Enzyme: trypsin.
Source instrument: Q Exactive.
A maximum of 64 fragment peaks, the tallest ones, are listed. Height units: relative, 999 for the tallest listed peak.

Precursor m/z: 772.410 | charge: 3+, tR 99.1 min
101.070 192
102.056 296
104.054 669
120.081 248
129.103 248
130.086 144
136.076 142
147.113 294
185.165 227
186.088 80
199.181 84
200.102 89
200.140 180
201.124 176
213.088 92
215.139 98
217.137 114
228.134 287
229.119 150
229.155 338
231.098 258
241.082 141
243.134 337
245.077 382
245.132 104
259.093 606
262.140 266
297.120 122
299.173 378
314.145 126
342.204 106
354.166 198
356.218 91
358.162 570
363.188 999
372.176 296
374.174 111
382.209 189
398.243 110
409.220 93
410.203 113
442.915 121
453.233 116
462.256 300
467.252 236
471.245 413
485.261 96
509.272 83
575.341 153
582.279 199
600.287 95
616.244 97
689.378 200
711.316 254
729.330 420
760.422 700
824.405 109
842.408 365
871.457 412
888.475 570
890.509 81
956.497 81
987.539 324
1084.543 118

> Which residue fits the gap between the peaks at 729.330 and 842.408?
For a gap of 113.078, the match is leucine or isoleucine (L/I), with residue mass 113.084.

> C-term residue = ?
K (lysine).

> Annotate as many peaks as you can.
363.188 = y3, 760.422 = y7, 104.054 = Imm-M, 259.093 = b2, 888.475 = y8, 358.162 = int(IDE), 729.330 = b6, 471.245 = int(EIID), 871.457 = y8-17, 245.077 = int(DE), 299.173 = int(VQA), 842.408 = b7, 243.134 = int(EI), 987.539 = y9, 462.256 = y4, 372.176 = b3, 102.056 = a1, 147.113 = y1, 228.134 = int(VQ), 262.140 = y2, 231.098 = a2, 711.316 = b6-18, 129.103 = y1-18, 467.252 = b4-18, 689.378 = y6, 582.279 = b5-18, 354.166 = b3-18, 101.070 = Imm-Q, 200.140 = int(VQ-28), 201.124 = int(VT), 575.341 = y5, 229.119 = int(ID), 130.086 = y1-17, 241.082 = b2-18, 314.145 = int(QAN), 1084.543 = b9, 217.137 = int(ML-28), 374.174 = int(LEM), 398.243 = int(ANLV), 824.405 = b7-18, 342.204 = int(IID), 245.132 = int(ML), 215.139 = int(EI-28), 485.261 = b4, 600.287 = b5, 356.218 = int(EII), 200.102 = int(QA), 186.088 = int(AN)

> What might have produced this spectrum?
1. EEIIDELLEMLVQANLVTDK, 99%

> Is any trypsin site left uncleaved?
The peptide contains none.

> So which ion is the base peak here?
The ion y3 gives the peak at m/z 363.188; it corresponds to the last 3 residues (TDK), charge 1+.